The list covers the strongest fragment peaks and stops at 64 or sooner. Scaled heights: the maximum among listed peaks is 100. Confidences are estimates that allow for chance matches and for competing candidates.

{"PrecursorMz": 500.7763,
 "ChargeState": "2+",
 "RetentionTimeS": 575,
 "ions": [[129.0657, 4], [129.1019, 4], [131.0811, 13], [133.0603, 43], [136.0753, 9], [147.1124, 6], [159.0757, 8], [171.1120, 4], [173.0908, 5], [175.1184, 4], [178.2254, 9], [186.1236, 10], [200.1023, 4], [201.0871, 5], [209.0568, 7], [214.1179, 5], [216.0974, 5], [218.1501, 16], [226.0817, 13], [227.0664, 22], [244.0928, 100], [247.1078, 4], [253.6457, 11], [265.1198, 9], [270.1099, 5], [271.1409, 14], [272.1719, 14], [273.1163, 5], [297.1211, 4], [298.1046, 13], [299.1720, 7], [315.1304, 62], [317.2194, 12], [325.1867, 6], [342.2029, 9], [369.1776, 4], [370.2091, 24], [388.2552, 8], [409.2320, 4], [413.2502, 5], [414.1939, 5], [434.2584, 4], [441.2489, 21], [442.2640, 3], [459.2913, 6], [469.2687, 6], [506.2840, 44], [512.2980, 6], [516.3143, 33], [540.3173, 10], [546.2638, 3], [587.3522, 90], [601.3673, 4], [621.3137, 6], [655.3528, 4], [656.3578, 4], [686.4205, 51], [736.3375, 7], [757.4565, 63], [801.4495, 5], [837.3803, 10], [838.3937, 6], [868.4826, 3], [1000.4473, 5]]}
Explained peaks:
147.1124  y1 +K
218.1501  y2 +A
388.2552  y4 +VA
459.2913  y5 +A
516.3143  y6 +G
587.3522  y7 +A
686.4205  y8 +V
757.4565  y9 +A
244.0928  b2 +DQ
315.1304  b3 +A
414.1939  b4 +V
129.1019  y1-H2O
442.2640  y5-NH3
868.4826  y10-NH3
226.0817  b2-H2O
227.0664  b2-NH3
297.1211  b3-H2O
298.1046  b3-NH3
216.0974  a2
129.0657  internal-AG
171.1120  internal-AV
200.1023  internal-QA
299.1720  internal-QAV
370.2091  internal-QAVA
First choice: DQAVAGAVAAK
Confidence: 0.98
Mods: none
Chemical formula: C42H73N13O15
Calculated mass: 999.5349 Da
Error: +3.1 ppm
Explained intensity: 60%
Bonds covered: 8 of 10
Stretches of unproven order: D1-Q2, V8-A9

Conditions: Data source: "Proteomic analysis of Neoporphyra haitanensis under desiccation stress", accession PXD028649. The sample was sourced from Pyropia haitanensis. The study asks how the intertidal red alga Neoporphyra haitanensis responds at the protein level to desiccation and rehydration cycling. Thalli were air-dried to set relative water contents and then rehydrated. These runs compare fully hydrated thalli with thalli dried to 5% relative water content, using label-free proteomics. Recorded for this sample: material: thalli; treatment: hydrated (control). Protein cleavage by trypsin. The peptide ions were fragmented by HCD; the mass spectrometer was Orbitrap Fusion Lumos.